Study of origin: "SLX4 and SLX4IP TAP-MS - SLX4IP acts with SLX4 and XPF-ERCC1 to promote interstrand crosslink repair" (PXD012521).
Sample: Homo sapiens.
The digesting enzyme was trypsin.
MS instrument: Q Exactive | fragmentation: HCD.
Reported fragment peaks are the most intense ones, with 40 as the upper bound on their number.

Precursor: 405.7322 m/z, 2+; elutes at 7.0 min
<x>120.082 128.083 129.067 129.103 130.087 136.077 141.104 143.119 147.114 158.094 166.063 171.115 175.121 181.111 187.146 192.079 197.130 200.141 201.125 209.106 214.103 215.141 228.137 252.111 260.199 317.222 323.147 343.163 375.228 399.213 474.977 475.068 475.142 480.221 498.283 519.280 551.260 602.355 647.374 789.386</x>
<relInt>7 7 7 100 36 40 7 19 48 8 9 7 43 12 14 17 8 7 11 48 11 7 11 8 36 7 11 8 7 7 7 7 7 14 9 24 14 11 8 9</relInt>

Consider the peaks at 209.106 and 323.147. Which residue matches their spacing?
The step is 114.041; asparagine (N) has residue mass 114.043 and matches it.

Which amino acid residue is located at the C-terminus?
That is lysine (K).

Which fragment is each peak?
147.114 -> y1; 260.199 -> y2; 375.228 -> y3; 602.355 -> y5; 209.106 -> b2; 323.147 -> b3; 551.260 -> b5; 129.103 -> y1-H2O; 130.087 -> y1-NH3; 181.111 -> a2; 343.163 -> int NID; 480.221 -> int HNID

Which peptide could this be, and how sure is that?
AHNIDLK
Estimated confidence: 99%

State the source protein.
Regulator of telomere elongation helicase 1 (RTEL1, Q9NZ71), residues 237 to 243.

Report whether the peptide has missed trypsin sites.
The peptide contains none.

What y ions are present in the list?
y1, y2, y3 and y5.

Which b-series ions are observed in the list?
b2, b3 and b5.